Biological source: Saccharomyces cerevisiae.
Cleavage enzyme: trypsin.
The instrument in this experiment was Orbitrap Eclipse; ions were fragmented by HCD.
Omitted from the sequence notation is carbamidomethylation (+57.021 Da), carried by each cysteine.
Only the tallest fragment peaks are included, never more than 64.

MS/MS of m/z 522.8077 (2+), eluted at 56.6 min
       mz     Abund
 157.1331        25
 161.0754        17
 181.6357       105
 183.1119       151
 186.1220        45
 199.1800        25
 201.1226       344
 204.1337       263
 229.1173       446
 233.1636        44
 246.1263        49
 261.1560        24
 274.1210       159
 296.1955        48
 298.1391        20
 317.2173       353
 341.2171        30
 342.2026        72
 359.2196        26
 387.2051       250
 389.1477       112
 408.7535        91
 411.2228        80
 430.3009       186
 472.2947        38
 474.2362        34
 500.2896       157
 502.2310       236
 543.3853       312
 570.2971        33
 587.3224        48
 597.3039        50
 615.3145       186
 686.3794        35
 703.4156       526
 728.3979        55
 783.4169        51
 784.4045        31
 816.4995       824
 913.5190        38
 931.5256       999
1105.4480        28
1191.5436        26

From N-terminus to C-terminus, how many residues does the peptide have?
A total of 9 residues.

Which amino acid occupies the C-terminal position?
Lysine (K)

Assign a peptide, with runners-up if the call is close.
IDLCLILGK, probability 0.99

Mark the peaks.
y2 (204.1337); y3 (317.2173); y4 (430.3009); y5 (543.3853); y6 (703.4156); y7 (816.4995); y7++ (408.7535); y8 (931.5256); b2 (229.1173); b3 (342.2026); b4 (502.2310); b5 (615.3145); b6 (728.3979); y2-H2O (186.1220); y8-H2O (913.5190); b5-H2O (597.3039); a2 (201.1226); a4 (474.2362); a5 (587.3224); internal LC-CO (246.1263); internal LC (274.1210); internal LCL (387.2051); internal DLC (389.1477); internal LCLI (500.2896)

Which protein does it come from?
Translocation protein SEC72 (SEC72, P39742), residues 113 to 121.

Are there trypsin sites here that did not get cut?
There are none.

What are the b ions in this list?
b2, b3, b4, b5 and b6.